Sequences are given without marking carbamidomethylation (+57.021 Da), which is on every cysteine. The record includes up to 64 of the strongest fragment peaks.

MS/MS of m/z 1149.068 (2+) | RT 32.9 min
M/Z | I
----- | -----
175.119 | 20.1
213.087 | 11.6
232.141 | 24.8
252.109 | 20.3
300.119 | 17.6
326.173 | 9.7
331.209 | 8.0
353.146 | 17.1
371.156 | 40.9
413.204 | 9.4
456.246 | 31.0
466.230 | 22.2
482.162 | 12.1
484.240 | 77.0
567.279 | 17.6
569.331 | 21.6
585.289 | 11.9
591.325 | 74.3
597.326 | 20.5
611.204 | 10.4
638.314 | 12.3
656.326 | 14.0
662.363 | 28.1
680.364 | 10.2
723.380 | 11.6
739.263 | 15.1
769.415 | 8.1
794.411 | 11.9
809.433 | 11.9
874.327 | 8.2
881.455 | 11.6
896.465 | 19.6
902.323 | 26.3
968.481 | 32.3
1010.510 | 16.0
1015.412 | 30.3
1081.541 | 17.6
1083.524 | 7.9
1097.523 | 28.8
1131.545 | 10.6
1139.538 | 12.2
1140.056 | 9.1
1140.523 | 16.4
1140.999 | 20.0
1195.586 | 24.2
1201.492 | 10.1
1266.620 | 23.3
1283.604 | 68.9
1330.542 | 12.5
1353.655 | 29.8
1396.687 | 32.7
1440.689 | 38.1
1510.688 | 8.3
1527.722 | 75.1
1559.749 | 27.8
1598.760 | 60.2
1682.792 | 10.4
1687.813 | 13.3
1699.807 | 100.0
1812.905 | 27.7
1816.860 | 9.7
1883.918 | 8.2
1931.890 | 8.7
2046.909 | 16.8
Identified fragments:
y1+	175.12
y2+	232.14
y3+	331.21
y5+	591.33
y6+	662.36
y7+	809.43
y8+	896.47
y9+	1010.51
y10+	1081.54
y11+	1195.59
y12+	1266.62
y13+	1353.66
y14+	1440.69
y15+	1527.72
y16+	1598.76
y17+	1699.81
y18+	1812.91
y19+	1883.92
b3+	326.17
b4+	413.20
b5+	484.24
b6+	597.33
b8+	769.42
y15-NH3+	1510.69
y17-NH3+	1682.79
b5-H2O+	466.23
b7-H2O+	680.36
b12-H2O+	1083.52
a5+	456.25
a6+	569.33
parent-NH3++	1140.06
int(PD)	213.09
int(PDS)	300.12
int(PDSA)	371.16
int(PDSAIT)	585.29
Plausible peptides:
1) IPDSAITASSSANANSFAPYVGR selected as M+1, 0.90
Modifications: none
Formula: C99H154N28O35

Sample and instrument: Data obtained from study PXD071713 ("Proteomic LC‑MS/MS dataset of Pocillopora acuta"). The origin of the sample is Pocillopora acuta. Conditions of this sample: material: whole larvae (pool of 10); time: stage 4 settler. Protease used: trypsin. Acquisition: HCD on Q Exactive HF.